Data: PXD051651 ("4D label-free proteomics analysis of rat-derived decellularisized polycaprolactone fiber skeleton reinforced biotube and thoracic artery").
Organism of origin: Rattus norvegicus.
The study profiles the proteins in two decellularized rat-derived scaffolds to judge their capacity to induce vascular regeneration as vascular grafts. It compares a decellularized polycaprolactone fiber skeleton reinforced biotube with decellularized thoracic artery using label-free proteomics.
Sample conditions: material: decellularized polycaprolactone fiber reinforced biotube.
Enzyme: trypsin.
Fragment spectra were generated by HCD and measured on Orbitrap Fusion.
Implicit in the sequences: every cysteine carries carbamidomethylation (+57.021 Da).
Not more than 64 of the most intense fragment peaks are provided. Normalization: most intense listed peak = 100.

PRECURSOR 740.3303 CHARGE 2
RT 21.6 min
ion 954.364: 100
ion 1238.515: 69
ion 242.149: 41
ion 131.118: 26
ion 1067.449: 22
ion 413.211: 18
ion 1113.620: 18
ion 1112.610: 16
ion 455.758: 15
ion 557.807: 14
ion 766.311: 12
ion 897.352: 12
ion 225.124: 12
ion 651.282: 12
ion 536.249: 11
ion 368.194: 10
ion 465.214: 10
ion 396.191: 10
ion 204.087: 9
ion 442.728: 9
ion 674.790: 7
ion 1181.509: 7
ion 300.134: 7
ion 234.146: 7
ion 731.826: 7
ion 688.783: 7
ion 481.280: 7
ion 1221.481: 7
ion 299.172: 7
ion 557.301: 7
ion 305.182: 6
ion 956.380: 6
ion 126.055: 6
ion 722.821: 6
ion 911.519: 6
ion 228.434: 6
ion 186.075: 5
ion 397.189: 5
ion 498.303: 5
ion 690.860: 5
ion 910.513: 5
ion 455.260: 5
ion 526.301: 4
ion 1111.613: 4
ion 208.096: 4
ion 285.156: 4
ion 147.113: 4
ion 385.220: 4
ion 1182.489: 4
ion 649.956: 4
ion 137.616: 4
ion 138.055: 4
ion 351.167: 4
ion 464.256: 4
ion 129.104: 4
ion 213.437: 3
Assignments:
y1-H2O	129.104
y1	147.113
b2-NH3	225.124
y2	234.146
b2	242.149
internal GNI	285.156
b3	299.172
y3	305.182
a4	385.220
b4-NH3	396.191
b4	413.211
y4	465.214
a5	498.303
b5	526.301
y5	536.249
y6	651.282
y13-H2O++	674.790
p-NH3++	731.826
y7	766.311
y8	897.352
y9	954.364
y10	1067.449
y11	1181.509
y12-NH3	1221.481
y12	1238.515
Putative peptide: LQGNIGMDDACASK, probability 0.99
Mods: only the fixed ones | Chemical formula: C58H98N18O23S2 | Calculated monoisotopic mass: 1478.6494 Da | Precursor mass error: -2.2 ppm | Matched intensity: 63% | Cleavages seen: 12 of 13 | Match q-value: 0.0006 | Observed mass: 1478.646 Da